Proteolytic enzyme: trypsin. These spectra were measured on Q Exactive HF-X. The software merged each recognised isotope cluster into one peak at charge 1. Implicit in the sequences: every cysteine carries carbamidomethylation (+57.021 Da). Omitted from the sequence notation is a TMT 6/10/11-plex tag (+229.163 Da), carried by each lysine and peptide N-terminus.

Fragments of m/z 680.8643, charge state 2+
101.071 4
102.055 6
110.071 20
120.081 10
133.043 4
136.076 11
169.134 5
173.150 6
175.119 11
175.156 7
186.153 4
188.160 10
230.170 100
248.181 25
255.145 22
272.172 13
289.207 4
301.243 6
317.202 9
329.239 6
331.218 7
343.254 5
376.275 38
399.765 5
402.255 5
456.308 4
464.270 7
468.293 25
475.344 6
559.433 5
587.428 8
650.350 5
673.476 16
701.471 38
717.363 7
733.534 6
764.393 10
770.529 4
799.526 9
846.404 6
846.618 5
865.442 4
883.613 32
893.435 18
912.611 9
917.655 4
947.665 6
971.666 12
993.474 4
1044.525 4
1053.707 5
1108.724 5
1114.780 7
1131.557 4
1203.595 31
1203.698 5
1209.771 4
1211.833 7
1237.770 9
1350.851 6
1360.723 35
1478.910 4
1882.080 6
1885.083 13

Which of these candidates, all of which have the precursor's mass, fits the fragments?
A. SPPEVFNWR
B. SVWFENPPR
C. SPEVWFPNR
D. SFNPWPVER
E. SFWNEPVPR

E

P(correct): 99%
Assignments: 102.055 -> immonium E | 120.081 -> immonium F | 175.119 -> y1 | 230.170 -> intact tag | 255.145 -> y2-NH3 | 272.172 -> y2 | 289.207 -> a1 | 317.202 -> b1 | 464.270 -> b2 | 468.293 -> y4 | 650.350 -> b3 | 764.393 -> b4 | 865.442 -> a5 | 893.435 -> b5 | 1044.525 -> y8 | 1360.723 -> parent